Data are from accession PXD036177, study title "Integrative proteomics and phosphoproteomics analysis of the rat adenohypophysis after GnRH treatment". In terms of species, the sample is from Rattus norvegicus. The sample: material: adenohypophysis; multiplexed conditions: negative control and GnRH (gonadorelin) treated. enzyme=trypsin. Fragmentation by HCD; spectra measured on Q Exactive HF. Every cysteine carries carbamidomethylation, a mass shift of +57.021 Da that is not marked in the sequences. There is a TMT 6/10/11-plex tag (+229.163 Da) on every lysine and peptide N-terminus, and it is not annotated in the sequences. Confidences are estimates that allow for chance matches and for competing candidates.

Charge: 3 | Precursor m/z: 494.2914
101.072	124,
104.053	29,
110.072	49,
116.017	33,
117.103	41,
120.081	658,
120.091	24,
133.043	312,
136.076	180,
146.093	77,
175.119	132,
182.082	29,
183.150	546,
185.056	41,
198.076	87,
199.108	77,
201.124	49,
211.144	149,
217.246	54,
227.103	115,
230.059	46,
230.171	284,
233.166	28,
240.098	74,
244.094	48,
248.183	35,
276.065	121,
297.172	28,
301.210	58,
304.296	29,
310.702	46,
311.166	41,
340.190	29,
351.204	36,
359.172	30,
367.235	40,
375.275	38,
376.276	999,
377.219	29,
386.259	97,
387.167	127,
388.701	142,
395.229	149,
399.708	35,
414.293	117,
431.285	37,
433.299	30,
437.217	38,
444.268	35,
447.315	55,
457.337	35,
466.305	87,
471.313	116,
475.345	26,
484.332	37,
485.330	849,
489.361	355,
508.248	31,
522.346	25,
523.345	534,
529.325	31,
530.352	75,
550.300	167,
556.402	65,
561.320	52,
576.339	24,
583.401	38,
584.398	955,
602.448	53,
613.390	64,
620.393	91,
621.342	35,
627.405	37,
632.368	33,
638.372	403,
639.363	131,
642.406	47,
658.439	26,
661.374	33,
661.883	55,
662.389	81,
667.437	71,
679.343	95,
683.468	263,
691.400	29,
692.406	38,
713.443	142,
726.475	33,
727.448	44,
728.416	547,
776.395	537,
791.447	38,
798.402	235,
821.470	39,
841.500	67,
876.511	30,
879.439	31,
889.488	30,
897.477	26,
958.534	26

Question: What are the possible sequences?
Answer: ALAVVCDFK [99%]

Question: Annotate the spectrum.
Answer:
376.276  y1
523.345  y2
638.372  y3
798.402  y4
399.708  y4^2
897.477  y5
301.210  b1
414.293  b2
485.330  b3
584.398  b4
683.468  b5
958.534  b7
621.342  y3-NH3
457.337  a3
556.402  a4
276.065  int(CD)
120.081  immonium F
133.043  immonium C(cam)
230.171  whole tag

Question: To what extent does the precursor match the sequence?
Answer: Calculated m/z: 494.2914; error: -0.1 ppm.

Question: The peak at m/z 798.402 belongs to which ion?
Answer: The ion y4 gives the peak at m/z 798.402; it corresponds to the last 4 residues (CDFK), charge 1+.